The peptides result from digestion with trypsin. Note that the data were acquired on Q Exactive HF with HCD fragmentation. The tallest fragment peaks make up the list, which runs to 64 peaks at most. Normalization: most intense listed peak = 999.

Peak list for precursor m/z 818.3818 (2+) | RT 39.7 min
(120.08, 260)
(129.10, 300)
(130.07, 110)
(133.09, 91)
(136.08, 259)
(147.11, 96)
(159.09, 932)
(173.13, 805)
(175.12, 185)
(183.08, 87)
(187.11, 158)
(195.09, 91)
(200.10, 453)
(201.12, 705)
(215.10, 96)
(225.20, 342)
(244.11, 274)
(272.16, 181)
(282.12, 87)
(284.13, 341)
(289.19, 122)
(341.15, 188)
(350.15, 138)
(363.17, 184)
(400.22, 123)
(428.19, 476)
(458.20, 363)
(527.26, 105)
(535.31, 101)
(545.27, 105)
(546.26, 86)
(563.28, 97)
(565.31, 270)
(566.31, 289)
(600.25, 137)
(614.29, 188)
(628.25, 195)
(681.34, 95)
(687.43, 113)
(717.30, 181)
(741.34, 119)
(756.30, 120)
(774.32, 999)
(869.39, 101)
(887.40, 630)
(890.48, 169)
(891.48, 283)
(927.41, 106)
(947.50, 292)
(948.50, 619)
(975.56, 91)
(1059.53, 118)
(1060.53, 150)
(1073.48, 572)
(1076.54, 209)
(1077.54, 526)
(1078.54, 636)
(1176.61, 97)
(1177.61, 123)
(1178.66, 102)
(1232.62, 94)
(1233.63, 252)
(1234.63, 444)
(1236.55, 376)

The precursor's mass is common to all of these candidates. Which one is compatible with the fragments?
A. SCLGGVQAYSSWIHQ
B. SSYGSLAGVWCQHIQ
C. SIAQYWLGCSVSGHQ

Choice C, SIAQYWLGCSVSGHQ.

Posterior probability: 99%
Fragment matches:
- 774.32: y8
- 159.09: imm W
- 173.13: a2
- 201.12: b2
- 887.40: y9
- 1073.48: y10
- 428.19: y4
- 200.10: internal AQ
- 1236.55: y11
- 284.13: y2
- 136.08: imm Y
- 614.29: y6
- 363.17: internal AQY
- 717.30: y7
- 272.16: b3
- 187.11: internal SV
- 350.15: y7-H2O²⁺
- 400.22: b4
- 756.30: y8-H2O
- 527.26: y5
- 545.27: b5-H2O
- 869.39: y9-H2O
- 563.28: b5
- 195.09: internal GH
- 282.12: internal SGH